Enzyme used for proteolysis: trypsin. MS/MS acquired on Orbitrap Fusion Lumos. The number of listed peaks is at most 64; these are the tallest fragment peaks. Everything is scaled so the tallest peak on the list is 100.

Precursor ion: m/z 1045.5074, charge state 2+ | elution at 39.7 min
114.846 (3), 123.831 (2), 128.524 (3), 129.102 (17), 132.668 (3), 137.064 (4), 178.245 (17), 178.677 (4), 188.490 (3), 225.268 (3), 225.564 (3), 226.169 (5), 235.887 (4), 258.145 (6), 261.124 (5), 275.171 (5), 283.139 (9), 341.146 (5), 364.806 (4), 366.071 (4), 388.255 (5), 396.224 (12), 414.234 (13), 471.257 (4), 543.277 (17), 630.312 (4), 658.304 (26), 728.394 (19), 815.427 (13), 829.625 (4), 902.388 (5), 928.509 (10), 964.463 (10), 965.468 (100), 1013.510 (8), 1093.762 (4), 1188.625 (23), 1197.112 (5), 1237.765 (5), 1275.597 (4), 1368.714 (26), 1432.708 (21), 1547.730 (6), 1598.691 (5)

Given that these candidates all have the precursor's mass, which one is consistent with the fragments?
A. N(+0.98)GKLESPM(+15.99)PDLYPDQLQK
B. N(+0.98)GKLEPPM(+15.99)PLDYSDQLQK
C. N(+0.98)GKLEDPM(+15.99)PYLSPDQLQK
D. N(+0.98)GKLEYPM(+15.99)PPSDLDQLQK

Choose C, N(+0.98)GKLEDPM(+15.99)PYLSPDQLQK.

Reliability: 0.90
Also possible: N(+0.98)GKLEDP(+15.99)MPYLSPDQLQK [0.10]
Fragment annotation, taking the likeliest candidate: 129.102 = y1-H2O, 258.145 = y2-NH3, 261.124 = int. PY, 275.171 = y2, 283.139 = b3-H2O, 341.146 = int. PDQ, 388.255 = y3, 396.224 = b4-H2O, 414.234 = b4, 543.277 = b5, 630.312 = a6, 658.304 = b6, 728.394 = y6, 815.427 = y7, 902.388 = b8, 928.509 = y8, 1013.510 = parent-CH4SO 2+, 1188.625 = y10, 1275.597 = b11, 1368.714 = y12-CH4SO, 1432.708 = y12, 1547.730 = y13